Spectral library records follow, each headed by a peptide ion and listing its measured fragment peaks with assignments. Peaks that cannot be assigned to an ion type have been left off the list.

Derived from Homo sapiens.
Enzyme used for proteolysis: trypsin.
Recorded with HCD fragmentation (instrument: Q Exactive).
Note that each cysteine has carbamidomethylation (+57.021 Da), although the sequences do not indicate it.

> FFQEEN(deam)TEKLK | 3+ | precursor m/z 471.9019
101.071 37 imm Q
102.056 59 imm E
120.081 999 imm F
129.103 261 y(1)-H2O
130.087 94 y(1)-NH3
147.113 92 y(1)
213.088 25 internal TE-H2O
231.098 14 internal TE
260.197 35 y(2)
267.150 160 a(2)
276.135 38 internal FQ
295.144 28 b(2)
388.292 38 y(3)
517.338 24 y(4)
551.276 59 y(9)-H2O++
551.772 110 y(9)-NH3++
618.385 47 y(5)
733.407 40 y(6)
862.449 29 y(7)
991.495 40 y(8)
Probability: 99%